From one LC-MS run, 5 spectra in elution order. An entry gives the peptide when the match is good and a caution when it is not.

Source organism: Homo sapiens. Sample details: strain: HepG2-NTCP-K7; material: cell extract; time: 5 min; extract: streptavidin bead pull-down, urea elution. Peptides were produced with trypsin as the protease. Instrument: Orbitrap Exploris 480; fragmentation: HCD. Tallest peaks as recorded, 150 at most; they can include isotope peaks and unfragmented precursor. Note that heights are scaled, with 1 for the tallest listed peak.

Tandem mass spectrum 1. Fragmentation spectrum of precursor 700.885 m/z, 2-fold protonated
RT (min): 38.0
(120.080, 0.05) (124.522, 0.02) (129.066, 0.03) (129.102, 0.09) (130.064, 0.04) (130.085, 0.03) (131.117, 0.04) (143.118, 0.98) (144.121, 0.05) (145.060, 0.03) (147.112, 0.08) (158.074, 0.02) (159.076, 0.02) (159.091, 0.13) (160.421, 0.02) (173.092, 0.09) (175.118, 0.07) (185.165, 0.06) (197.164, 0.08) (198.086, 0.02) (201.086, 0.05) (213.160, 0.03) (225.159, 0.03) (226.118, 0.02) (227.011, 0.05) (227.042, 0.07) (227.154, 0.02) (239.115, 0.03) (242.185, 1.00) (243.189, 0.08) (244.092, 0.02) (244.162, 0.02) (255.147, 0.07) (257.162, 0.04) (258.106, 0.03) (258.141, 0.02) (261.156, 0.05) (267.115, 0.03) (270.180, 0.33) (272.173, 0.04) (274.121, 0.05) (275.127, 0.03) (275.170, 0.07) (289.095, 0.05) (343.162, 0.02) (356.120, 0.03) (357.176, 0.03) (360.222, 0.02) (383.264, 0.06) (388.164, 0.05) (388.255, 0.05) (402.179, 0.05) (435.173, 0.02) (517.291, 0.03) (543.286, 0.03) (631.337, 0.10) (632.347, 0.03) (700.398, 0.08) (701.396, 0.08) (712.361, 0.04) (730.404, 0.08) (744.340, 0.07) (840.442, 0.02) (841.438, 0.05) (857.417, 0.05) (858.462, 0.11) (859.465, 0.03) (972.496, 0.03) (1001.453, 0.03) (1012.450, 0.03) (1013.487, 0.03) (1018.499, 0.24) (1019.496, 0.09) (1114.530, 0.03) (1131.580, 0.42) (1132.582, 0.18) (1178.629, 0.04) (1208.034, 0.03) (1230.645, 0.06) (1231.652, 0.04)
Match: (cam)-LVLC(cam)QVNEIQK - fairly high
Modifications: carbamidomethylation on the N-terminus and carbamidomethylation on C4; Molecular formula: C60H105N17O19S; Matched intensity: 72%; Protein: Keratin, type I cytoskeletal 23 (KRT23, Q9C075); Species: Homo sapiens
Peaks accounted for: 147.112 [y1]; 275.170 [y2]; 388.255 [y3]; 517.291 [y4]; 631.337 [y5]; 730.404 [y6]; 858.462 [y7]; 1018.499 [y8]; 1131.580 [y9]; 1230.645 [y10]; 270.180 [b2]; 383.264 [b3]; 543.286 [b4]; 129.102 [y1-H2O]; 130.085 [y1-NH3]; 257.162 [y2-H2O]; 258.141 [y2-NH3]; 840.442 [y7-H2O]; 841.438 [y7-NH3]; 1001.453 [y8-NH3]; 143.118 [a1]; 242.185 [a2]; 185.165 [int. VL-CO]; 213.160 [int. VL]; 244.092 [int. NE]; 274.121 [int. LC(cam)]; 289.095 [int. C(cam)Q]; 343.162 [int. VNE]; 357.176 [int. NEI]; 388.164 [int. C(cam)QV]; 402.179 [int. LC(cam)Q]; 144.121 [a1 13C]; 243.189 [a2 13C]; 859.465 [y7 13C]; 1019.496 [y8 13C]; 1132.582 [y9 13C]; 1231.652 [y10 13C]

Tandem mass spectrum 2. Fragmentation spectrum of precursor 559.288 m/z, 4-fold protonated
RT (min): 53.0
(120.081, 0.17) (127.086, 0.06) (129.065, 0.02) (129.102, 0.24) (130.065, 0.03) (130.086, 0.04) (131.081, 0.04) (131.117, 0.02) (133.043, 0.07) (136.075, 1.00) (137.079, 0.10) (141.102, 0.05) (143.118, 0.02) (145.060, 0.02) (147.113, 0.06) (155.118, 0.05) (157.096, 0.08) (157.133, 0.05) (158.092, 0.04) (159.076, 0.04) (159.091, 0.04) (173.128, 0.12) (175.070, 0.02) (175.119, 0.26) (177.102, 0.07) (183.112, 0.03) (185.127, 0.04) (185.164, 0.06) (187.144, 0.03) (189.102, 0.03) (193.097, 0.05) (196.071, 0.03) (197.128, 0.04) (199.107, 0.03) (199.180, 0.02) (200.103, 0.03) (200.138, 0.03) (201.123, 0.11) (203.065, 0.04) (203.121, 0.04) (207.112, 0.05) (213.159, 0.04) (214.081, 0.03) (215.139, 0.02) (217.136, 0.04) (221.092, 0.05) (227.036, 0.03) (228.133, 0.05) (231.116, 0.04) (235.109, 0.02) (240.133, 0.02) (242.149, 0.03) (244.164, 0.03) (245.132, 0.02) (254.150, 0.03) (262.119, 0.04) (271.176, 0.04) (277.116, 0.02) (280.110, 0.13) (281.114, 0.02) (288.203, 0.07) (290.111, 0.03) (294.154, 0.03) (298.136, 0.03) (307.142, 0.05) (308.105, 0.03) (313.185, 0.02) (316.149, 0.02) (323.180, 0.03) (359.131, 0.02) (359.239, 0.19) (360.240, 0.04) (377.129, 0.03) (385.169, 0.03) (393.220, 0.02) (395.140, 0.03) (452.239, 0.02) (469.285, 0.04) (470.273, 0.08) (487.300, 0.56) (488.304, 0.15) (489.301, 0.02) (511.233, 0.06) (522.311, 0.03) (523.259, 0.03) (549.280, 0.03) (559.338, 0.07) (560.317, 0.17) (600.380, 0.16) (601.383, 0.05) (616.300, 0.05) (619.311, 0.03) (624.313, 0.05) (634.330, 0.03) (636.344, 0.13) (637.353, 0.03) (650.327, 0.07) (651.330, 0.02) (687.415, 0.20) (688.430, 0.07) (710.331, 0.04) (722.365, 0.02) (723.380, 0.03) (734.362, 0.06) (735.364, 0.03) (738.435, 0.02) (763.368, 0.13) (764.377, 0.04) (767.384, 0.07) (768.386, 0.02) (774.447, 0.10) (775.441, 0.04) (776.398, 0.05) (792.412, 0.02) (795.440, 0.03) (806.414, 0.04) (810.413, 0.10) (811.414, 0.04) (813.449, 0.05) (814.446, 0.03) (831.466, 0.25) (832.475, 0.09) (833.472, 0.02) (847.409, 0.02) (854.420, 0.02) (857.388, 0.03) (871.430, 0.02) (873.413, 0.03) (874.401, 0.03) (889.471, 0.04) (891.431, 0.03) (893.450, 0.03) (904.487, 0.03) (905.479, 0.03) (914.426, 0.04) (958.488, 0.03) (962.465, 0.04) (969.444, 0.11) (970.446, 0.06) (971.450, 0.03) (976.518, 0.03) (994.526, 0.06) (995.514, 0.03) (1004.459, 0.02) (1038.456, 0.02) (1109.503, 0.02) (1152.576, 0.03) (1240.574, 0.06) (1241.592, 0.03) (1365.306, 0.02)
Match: KH(cam)EALMSDLSAYGSSIQALR - low; or (cam)-KHEALMSDLSAYGSSIQALR - very low
Peaks accounted for (best match): 175.119 [y1]; 288.203 [y2]; 359.239 [y3]; 487.300 [y4]; 600.380 [y5]; 687.415 [y6]; 774.447 [y7]; 831.466 [y8]; 994.526 [y9]; 734.362 [y14++]; 323.180 [b2]; 523.259 [b4]; 636.344 [b5]; 767.384 [b6]; 854.420 [b7]; 969.444 [b8]; 158.092 [y1-NH3]; 271.176 [y2-NH3]; 469.285 [y4-H2O]; 470.273 [y4-NH3]; 813.449 [y8-H2O]; 976.518 [y9-H2O]; 619.311 [b5-NH3]; 131.081 [int. SA-CO]; 145.060 [int. GS]; 157.133 [int. AL-CO]; 159.076 [int. SA]; 173.128 [int. LS-CO]; 175.070 [int. SS]; 183.112 [int. LS-H2O]; 185.127 [int. AL]; 193.097 [int. YG-CO]; 200.103 [int. QA]; 201.123 [int. LS]; 203.065 [int. SD]; 207.112 [int. AY-CO]; 217.136 [int. LM-CO]; 221.092 [int. YG]; 235.109 [int. AY]; 242.149 [int. IQ]; 245.132 [int. LM]; 298.136 [int. SDL-H2O]; 313.185 [int. IQA]; 316.149 [int. SDL]; 136.075 [immonium Y]; 137.079 [immonium Y 13C]; 360.240 [y3 13C]; 488.304 [y4 13C]; 601.383 [y5 13C]; 637.353 [b5 13C]; 768.386 [b6 13C]; 814.446 [y8-H2O 13C]; 832.475 [y8 13C]; 833.472 [y8 13C2]; 970.446 [b8 13C]; 971.450 [b8 13C2]

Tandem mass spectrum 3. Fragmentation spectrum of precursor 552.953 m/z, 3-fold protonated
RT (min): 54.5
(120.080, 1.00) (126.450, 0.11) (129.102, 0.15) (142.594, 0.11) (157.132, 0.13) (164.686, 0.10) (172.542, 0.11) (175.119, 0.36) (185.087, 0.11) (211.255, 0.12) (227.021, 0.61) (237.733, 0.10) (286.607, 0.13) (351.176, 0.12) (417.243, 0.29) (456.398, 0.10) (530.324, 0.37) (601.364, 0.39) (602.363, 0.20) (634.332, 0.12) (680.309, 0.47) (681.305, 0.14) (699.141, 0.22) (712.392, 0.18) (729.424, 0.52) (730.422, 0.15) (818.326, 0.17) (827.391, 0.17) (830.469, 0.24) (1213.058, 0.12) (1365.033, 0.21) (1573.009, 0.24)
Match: (carb)-GLHSQNFTQALLER - fairly high
Modifications: carbamylation on the N-terminus; Molecular formula: C71H113N23O23; Matched intensity: 57%; Protein: Ribosomal biogenesis protein LAS1L (LAS1L, Q9Y4W2); Species: Homo sapiens
Peaks accounted for: 175.119 [y1]; 417.243 [y3]; 530.324 [y4]; 601.364 [y5]; 729.424 [y6]; 830.469 [y7]; 351.176 [b3]; 680.309 [b6]; 712.392 [y6-NH3]; 120.080 [immonium F]; 602.363 [y5 13C]; 730.422 [y6 13C]

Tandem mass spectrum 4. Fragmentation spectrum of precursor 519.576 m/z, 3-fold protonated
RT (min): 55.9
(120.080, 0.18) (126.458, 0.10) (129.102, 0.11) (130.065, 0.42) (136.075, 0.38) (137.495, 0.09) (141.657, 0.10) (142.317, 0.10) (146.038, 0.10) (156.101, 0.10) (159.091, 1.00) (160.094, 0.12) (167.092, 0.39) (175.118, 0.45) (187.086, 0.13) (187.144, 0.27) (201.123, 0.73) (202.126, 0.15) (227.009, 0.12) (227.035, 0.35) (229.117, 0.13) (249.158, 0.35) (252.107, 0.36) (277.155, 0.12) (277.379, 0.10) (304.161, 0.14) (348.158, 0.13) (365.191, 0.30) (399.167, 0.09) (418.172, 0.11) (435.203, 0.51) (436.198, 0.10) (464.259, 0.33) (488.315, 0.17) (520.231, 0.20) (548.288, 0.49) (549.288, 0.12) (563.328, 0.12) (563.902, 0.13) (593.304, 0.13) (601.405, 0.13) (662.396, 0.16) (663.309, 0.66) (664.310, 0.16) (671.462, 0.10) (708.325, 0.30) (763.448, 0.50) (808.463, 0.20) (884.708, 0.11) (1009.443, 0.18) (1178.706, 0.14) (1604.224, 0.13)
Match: H(cam)GIVEDWDLMER - low; or (cam)-HGIVEDWDLMER - very low
Peaks accounted for (best match): 175.118 [y1]; 304.161 [y2]; 435.203 [y3]; 548.288 [y4]; 663.309 [y5]; 252.107 [b2]; 365.191 [b3]; 464.259 [b4]; 593.304 [b5]; 708.325 [b6]; 1009.443 [b8]; 418.172 [y3-NH3]; 167.092 [a1]; 201.123 [int. VE-CO]; 229.117 [int. VE]; 159.091 [immonium W]; 160.094 [immonium W 13C]; 202.126 [int. VE-CO 13C]; 549.288 [y4 13C]; 664.310 [y5 13C]

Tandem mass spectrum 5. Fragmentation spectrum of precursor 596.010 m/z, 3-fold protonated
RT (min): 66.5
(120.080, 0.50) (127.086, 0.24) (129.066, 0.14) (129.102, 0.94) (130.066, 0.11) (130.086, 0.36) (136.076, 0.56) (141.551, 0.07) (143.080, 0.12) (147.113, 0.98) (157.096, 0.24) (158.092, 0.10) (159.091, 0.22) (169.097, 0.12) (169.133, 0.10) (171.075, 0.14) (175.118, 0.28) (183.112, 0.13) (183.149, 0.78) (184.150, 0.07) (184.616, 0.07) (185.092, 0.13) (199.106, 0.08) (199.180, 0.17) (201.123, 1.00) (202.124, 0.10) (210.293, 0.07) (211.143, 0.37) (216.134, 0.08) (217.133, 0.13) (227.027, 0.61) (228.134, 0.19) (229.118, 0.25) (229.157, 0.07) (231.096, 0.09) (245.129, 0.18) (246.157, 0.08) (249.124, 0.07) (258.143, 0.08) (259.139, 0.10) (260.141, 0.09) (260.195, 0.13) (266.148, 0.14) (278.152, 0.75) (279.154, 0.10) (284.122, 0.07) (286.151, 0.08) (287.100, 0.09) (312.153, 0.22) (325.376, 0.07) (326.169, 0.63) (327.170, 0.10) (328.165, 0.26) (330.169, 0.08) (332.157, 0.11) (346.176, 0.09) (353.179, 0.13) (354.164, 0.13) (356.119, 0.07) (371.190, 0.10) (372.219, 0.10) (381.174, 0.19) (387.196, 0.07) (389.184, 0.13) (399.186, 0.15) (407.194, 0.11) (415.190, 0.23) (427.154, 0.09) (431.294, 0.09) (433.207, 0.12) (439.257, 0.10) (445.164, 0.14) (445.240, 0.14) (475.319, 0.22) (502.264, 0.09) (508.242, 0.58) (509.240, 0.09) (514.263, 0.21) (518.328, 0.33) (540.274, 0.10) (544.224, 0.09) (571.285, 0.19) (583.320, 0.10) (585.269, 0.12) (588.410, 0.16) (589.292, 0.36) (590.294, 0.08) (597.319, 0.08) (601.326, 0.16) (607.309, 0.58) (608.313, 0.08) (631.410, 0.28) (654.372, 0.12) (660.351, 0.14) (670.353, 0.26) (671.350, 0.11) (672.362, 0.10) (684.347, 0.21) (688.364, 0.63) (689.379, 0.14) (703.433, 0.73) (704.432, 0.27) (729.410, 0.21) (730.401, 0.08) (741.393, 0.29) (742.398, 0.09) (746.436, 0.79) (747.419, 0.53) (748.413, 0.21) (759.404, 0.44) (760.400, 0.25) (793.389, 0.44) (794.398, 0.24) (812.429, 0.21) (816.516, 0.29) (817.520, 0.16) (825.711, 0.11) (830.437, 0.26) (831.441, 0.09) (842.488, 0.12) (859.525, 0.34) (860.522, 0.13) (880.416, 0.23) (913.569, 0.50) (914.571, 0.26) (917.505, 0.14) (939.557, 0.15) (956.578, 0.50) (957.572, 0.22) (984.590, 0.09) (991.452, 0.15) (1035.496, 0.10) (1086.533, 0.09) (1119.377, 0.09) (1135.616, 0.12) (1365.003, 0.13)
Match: SPFTVGVAAPLDLSK(carb)IK - fairly high
Modifications: carbamylation on K15; Molecular formula: C82H136N20O24; Matched intensity: 39%; Protein: Filamin-B (FLNB, O75369); Species: Homo sapiens
Peaks accounted for: 147.113 [y1]; 260.195 [y2]; 431.294 [y3]; 518.328 [y4]; 631.410 [y5]; 746.436 [y6]; 859.525 [y7]; 956.578 [y8]; 185.092 [b2]; 332.157 [b3]; 433.207 [b4]; 589.292 [b6]; 688.364 [b7]; 759.404 [b8]; 830.437 [b9]; 129.102 [y1-H2O]; 130.086 [y1-NH3]; 729.410 [y6-NH3]; 842.488 [y7-NH3]; 939.557 [y8-NH3]; 415.190 [b4-H2O]; 514.263 [b5-H2O]; 571.285 [b6-H2O]; 670.353 [b7-H2O]; 741.393 [b8-H2O]; 812.429 [b9-H2O]; 157.096 [a2]; 228.134 [int. GVA]; 258.143 [int. TVG]; 326.169 [int. PLD]; 328.165 [int. PFT-H2O]; 346.176 [int. PFT]; 439.257 [int. PLDL]; 445.240 [int. PFTV]; 502.264 [int. PFTVG]; 120.080 [immonium F]; 327.170 [int. PLD 13C]; 590.294 [b6 13C]; 671.350 [b7-H2O 13C]; 742.398 [b8-H2O 13C]; 831.441 [b9 13C]; 860.522 [y7 13C]